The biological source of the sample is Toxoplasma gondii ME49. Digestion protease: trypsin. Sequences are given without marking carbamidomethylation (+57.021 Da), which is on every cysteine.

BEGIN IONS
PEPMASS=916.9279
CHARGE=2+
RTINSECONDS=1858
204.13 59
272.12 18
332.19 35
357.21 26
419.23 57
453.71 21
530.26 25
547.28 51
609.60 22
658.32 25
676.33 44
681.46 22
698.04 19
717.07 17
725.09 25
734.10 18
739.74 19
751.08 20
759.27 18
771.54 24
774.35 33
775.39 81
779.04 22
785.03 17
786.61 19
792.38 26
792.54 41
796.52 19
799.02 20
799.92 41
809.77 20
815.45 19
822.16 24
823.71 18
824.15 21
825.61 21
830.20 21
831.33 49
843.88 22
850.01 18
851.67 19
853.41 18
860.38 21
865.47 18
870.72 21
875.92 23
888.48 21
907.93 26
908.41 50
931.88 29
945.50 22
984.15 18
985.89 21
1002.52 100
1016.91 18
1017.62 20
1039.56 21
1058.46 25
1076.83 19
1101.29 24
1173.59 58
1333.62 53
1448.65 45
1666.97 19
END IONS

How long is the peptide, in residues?
18 residues.

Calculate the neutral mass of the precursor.
That works out to 1831.841 Da: (m/z − 1.00728) × 2.

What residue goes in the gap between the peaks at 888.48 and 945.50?
They sit 57.02 apart, and that matches glycine (G) (residue mass 57.02).

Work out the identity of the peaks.
204.13 is y2+ +GK, 332.19 is y3+ +Q, 419.23 is y4+ +S, 547.28 is y5+ +Q, 676.33 is y6+ +E, 775.39 is y7+ +V, 888.48 is y8+ +I, 945.50 is y9+ +G, 1002.52 is y10+ +G, 1173.59 is y12+ +GN, 1333.62 is y13+ +C, 1448.65 is y14+ +D, 860.38 is y17++ +N(deam)GV, 831.33 is b8+, 1058.46 is b11+ +GGI, 530.26 is y5-NH3+, 658.32 is y6-H2O+, 908.41 is parent-NH3++, 272.12 is internal N(deam)GV

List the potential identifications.
LN(deam)GVDCGNGGIVEQSQGK (prob. 98%)